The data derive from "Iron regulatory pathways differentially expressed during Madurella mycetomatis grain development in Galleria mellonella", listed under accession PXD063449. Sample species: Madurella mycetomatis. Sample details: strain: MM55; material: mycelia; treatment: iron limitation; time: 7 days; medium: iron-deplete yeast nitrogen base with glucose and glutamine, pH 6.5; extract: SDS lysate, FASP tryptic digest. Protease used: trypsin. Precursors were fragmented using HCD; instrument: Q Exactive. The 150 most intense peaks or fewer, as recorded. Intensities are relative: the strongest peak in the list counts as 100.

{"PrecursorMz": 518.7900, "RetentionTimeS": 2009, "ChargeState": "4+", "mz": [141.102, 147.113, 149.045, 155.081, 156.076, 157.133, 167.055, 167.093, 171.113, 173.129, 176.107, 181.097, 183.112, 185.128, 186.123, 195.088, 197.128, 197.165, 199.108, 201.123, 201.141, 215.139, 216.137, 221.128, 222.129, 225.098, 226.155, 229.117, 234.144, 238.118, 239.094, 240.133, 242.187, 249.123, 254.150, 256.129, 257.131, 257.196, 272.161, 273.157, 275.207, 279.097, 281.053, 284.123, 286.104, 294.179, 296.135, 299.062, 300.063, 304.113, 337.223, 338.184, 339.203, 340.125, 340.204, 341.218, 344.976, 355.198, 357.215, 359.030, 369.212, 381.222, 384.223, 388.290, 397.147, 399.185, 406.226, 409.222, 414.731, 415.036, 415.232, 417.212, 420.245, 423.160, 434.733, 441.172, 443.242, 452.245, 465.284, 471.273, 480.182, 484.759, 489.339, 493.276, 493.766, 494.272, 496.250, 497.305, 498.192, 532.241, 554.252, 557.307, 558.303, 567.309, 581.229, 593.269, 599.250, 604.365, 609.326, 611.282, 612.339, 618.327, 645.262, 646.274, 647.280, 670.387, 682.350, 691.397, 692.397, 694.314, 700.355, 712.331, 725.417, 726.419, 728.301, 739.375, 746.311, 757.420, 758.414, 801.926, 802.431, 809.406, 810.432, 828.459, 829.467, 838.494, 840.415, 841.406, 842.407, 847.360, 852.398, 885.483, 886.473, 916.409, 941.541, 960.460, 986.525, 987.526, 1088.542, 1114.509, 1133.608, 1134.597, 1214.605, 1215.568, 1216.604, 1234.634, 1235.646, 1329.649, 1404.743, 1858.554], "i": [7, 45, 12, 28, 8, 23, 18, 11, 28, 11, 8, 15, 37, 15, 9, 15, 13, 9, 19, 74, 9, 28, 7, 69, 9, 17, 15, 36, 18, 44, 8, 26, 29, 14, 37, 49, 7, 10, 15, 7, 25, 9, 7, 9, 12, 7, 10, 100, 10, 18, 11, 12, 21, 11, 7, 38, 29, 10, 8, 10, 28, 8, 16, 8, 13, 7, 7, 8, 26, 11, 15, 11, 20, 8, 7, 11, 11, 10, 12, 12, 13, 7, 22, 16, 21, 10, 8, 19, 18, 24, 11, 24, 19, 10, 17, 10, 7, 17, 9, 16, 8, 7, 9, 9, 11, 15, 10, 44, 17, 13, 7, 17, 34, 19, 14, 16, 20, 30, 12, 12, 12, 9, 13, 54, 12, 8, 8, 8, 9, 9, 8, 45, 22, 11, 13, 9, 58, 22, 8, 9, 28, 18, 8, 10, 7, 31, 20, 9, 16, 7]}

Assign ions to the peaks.
ion	m/z
y1	147.11
a2	201.12
b2	229.12
internal PTG-H2O	238.12
internal TGL-H2O	254.15
internal PTG	256.13
internal PTG+i	257.13
y2-H2O	257.20
internal TGL	272.16
y2	275.21
internal SDT-H2O	286.10
internal TGH	296.14
internal SDT	304.11
internal HSD	340.13
internal DLK	357.22
internal PTGL	369.21
internal KPTG	384.22
y3	388.29
internal GHSD	397.15
y7²⁺	414.73
y7²⁺+i	415.23
y8-NH3²⁺	434.73
internal HSDT	441.17
y8²⁺	443.24
y9-H2O²⁺	484.76
y4	489.34
y9²⁺	493.77
y9²⁺+i	494.27
y5	604.37
y6	691.40
y6+i	692.40
b7	725.42
b7+i	726.42
y15²⁺	801.93
y15²⁺+i	802.43
y7	828.46
y7+i	829.47
b8	838.49
y8	885.48
y9	986.53
y9+i	987.53
y11	1234.63
y11+i	1235.65
y13	1404.74

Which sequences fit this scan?
LDLKPTGLTFTGHSDTLKK (prob. 99%)
Likely co-fragmented peptide: EKPGVYDNVELASLHSVSK, charge 4, m/z 518.77; its peaks: y2 234.14, b3 355.20, y4 420.25, y5 557.31, y6 670.39, y7 757.42, y9 941.54